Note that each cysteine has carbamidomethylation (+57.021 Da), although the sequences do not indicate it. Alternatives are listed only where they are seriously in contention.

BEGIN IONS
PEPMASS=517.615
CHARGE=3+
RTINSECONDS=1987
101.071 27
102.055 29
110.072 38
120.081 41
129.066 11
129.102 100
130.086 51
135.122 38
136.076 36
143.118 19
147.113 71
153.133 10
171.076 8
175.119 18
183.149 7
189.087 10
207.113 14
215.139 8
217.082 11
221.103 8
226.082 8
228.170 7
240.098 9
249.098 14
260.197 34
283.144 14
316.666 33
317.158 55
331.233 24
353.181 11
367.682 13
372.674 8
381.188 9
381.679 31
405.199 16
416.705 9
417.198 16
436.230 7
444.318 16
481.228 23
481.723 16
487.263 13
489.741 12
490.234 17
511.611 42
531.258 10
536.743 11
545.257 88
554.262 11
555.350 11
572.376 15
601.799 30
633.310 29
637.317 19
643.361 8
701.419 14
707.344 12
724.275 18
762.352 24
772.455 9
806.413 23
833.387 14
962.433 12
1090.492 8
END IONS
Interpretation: QHRLDEAEQLALK
Confidence in the match: 0.50
Alternative assignments: QHRLDEAEQIALK, 0.50
I/L variants: identical fragment masses.
Peak identities, assuming the first:
101.071,a1
102.055,imm(E)
110.072,imm(H)
129.102,y1-H2O
130.086,y1-NH3
147.113,y1
249.098,b2-NH3
260.197,y2
316.666,b5-H2O++
317.158,b5-NH3++
331.233,y3
381.188,b6-H2O++
381.679,b6-NH3++
405.199,b3-NH3
416.705,b7-H2O++
417.198,b7-NH3++
444.318,y4
481.228,b8-H2O++
481.723,b8-NH3++
490.234,b8++
511.611,precursor-H2O+++
545.257,b9-H2O++
554.262,b9++
555.350,y5-NH3
572.376,y5
601.799,b10-H2O++
633.310,b5-NH3
637.317,b11-H2O++
643.361,y11++
701.419,y6
762.352,b6-NH3
772.455,y7
833.387,b7-NH3
962.433,b8-NH3
1090.492,b9-NH3

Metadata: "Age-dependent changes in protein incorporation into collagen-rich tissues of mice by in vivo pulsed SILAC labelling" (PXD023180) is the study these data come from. Sample organism: Mus musculus. Experimental condition: treatment: pulsed SILAC heavy lysine diet. Protease used: trypsin. Note that fragmentation was by HCD.